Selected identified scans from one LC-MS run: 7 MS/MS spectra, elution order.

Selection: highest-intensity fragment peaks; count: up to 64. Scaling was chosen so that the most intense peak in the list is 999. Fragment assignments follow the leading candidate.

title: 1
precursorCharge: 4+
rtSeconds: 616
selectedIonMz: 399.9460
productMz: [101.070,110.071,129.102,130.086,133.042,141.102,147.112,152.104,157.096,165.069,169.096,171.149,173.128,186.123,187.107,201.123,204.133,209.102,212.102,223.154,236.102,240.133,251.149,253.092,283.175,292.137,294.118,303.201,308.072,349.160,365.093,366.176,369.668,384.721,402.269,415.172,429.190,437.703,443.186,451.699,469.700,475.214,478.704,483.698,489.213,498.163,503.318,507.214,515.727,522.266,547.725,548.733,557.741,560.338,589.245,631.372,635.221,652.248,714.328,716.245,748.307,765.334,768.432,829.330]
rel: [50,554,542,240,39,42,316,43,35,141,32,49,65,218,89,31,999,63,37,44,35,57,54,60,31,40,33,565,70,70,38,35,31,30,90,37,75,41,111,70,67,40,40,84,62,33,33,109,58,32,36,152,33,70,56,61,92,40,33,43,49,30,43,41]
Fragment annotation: 147.112 is y1 | 204.133 is y2 | 303.201 is y3 | 152.104 is y3^2 | 402.269 is y4 | 503.318 is y5 | 560.338 is y6 | 631.372 is y7 | 768.432 is y8 | 384.721 is y8^2 | 308.072 is b2 | 365.093 is b3 | 716.245 is b6 | 829.330 is b7 | 415.172 is b7^2 | 483.698 is b8^2 | 547.725 is b10^2 | 129.102 is y1-H2O | 130.086 is y1-NH3 | 186.123 is y2-H2O | 187.107 is y2-NH3 | 652.248 is b6-CH4SO | 765.334 is b7-CH4SO | 589.245 is b11-H2O^2 | 157.096 is int. GV | 173.128 is int. TV-CO | 201.123 is int. TV | 209.102 is int. HA | 223.154 is int. HI-CO | 251.149 is int. HI | 253.092 is int. DH | 366.176 is int. DHI | 110.071 is imm H | 133.042 is imm C(cam)
Likeliest peptide: M[Oxidation]C[Carbamidomethyl]GVDHIHAGTVVGK (99%)

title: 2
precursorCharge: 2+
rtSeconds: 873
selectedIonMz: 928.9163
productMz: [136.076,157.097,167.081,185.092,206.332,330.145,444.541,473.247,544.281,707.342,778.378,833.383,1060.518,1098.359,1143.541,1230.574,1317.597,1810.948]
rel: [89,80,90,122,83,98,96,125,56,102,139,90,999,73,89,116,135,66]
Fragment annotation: 473.247 is y5 | 544.281 is y6 | 707.342 is y7 | 778.378 is y8 | 1060.518 is y11 | 1143.541 is y12-CH4SO | 1230.574 is y13-CH4SO | 157.097 is int. PS-CO | 167.081 is int. PS-H2O | 185.092 is int. PS | 136.076 is imm Y
Likeliest peptide: GAPSYSSM[Oxidation]PGQAYAGSGPR (90%)

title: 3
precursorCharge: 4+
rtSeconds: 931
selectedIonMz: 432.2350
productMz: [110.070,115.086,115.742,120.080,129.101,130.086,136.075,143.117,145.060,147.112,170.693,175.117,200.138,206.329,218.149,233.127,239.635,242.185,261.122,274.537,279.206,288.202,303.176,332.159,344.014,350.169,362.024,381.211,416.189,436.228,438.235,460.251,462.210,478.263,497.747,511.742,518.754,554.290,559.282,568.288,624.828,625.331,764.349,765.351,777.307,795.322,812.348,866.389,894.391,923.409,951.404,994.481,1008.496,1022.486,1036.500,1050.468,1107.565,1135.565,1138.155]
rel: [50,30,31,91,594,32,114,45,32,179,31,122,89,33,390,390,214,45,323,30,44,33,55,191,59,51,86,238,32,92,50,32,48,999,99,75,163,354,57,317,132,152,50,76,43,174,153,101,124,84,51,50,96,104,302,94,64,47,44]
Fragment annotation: 147.112 is y1 | 218.149 is y2 | 381.211 is y3 | 478.263 is y4 | 239.635 is y4^2 | 242.185 is b2 | 1036.500 is b9 | 518.754 is b9^2 | 1135.565 is b10 | 568.288 is b10^2 | 624.828 is b11^2 | 129.101 is y1-H2O | 130.086 is y1-NH3 | 200.138 is y2-H2O | 460.251 is y4-H2O | 559.282 is b10-H2O^2 | 1107.565 is a10 | 145.060 is int. SG | 233.127 is int. PY-CO | 261.122 is int. PY | 332.159 is int. PYA | 136.075 is imm Y | 625.331 is b11^2+i
Likeliest peptide: IKSDRYESGVIPYAK (99%)

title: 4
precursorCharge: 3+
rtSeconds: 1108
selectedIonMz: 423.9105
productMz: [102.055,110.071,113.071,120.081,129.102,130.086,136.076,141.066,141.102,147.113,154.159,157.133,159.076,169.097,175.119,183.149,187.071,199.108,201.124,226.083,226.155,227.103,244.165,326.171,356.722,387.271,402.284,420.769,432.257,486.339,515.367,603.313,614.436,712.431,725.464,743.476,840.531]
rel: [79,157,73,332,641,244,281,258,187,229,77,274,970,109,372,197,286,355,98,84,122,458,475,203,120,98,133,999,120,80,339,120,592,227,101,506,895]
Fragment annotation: 147.113 is y1 | 402.284 is y3 | 515.367 is y4 | 614.436 is y5 | 743.476 is y6 | 840.531 is y7 | 420.769 is y7^2 | 187.071 is b2 | 129.102 is y1-H2O | 130.086 is y1-NH3 | 725.464 is y6-H2O | 159.076 is a2 | 199.108 is int. PE-CO | 227.103 is int. PE | 326.171 is int. VPE | 102.055 is imm E
Likeliest peptide: DASGVPEVLVRK (99%)

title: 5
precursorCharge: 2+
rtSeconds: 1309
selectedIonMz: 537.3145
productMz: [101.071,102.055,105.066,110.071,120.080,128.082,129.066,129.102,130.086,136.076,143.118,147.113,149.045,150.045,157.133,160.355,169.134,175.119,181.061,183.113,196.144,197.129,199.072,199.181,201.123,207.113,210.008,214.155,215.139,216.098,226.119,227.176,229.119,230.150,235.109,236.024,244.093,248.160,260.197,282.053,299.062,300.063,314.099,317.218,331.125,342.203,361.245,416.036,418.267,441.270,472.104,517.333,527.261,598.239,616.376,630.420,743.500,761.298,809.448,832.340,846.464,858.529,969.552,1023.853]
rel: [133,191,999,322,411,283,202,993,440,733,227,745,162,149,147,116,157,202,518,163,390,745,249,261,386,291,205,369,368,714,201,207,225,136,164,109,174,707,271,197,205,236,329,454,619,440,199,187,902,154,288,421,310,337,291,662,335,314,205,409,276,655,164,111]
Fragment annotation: 147.113 is y1 | 260.197 is y2 | 317.218 is y3 | 418.267 is y4 | 517.333 is y5 | 630.420 is y6 | 743.500 is y7 | 858.529 is y8 | 216.098 is b2 | 331.125 is b3 | 129.102 is y1-H2O | 130.086 is y1-NH3 | 199.072 is b2-NH3 | 314.099 is b3-NH3 | 342.203 is int. DIL | 441.270 is int. DILV | 101.071 is imm Q
Likeliest peptide: SQDILVTGIK (99%)

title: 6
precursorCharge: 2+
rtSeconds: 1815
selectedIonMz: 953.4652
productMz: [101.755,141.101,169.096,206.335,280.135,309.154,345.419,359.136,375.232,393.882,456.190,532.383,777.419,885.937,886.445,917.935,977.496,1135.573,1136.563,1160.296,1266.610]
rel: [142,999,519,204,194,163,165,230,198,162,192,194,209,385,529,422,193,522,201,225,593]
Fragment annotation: 375.232 is y3 | 777.419 is y7 | 977.496 is y9 | 1135.573 is y11 | 1266.610 is y12 | 917.935 is y17^2 | 169.096 is b2 | 885.937 is y17-CH4SO^2 | 141.101 is a2 | 309.154 is int. PPN | 359.136 is int. PNM[Oxidation] | 456.190 is int. PPNM[Oxidation] | 886.445 is y17-CH4SO^2+i
Likeliest peptide: APPNM[Oxidation]IMGTEAGTMLTVR (85%)

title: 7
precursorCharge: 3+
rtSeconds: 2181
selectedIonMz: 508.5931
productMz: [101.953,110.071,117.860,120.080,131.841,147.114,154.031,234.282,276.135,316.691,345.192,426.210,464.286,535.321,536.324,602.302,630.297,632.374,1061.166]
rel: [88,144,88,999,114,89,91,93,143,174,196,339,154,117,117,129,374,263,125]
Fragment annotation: 147.114 is y1 | 464.286 is y4 | 535.321 is y5 | 632.374 is y6 | 316.691 is y6^2 | 426.210 is b4 | 630.297 is b6 | 602.302 is a6 | 276.135 is int. AGF | 120.080 is imm F
Likeliest peptide: RPGDFGFDPAGFLK (90%)

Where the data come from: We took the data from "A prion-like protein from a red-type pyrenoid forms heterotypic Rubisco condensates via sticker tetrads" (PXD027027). Sample from Phaeodactylum tricornutum CCAP 1055/1. The sample: strain: CCAP 1055/1; material: cells, soluble lysate fraction; extract: anti-Rubisco co-immunoprecipitation; treatment: DSP crosslinking. Enzymatic digestion was performed using trypsin. Tandem mass spectra were obtained on Q Exactive by means of HCD fragmentation.